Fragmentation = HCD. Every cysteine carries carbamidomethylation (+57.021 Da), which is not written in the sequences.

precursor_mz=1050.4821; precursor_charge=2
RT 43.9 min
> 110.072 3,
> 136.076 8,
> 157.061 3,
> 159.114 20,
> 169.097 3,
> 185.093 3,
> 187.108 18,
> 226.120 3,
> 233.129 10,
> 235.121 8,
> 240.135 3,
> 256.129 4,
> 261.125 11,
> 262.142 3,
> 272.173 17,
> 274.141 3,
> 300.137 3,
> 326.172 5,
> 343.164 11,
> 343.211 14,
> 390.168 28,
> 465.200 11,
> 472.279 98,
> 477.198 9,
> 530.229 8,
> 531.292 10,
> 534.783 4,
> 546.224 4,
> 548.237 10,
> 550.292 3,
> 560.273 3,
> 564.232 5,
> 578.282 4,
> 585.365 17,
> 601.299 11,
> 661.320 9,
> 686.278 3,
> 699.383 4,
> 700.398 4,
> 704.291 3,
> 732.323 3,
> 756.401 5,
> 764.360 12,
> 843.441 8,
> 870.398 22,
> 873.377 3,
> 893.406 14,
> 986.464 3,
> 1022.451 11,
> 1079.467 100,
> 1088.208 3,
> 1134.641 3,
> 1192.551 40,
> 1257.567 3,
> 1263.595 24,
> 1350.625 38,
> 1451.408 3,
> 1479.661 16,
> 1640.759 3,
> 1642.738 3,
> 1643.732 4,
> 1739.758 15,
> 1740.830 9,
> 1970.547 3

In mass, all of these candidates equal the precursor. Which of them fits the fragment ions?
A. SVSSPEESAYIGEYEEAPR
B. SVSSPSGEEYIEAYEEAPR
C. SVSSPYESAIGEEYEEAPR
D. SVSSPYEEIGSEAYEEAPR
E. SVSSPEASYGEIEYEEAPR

The answer is SVSSPYESAIGEEYEEAPR, option C.

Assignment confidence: secure, 99%
Fragment annotation:
  136.076 imm(Y)
  159.114 a2
  169.097 b2-H2O
  185.093 internal-SP
  187.108 b2
  233.129 internal-PY-CO
  256.129 b3-H2O
  261.125 internal-PY
  272.173 y2
  274.141 b3
  343.164 b4-H2O
  343.211 y3
  390.168 internal-PYE
  477.198 internal-SPYE
  548.237 internal-PYESA
  601.299 y5
  661.320 internal-PYESAI
  732.323 b7-H2O
  764.360 y6
  870.398 y15 2+
  893.406 y7
  1022.451 y8
  1079.467 y9
  1192.551 y10
  1263.595 y11
  1350.625 y12
  1479.661 y13
  1642.738 y14
  1643.732 y14 13C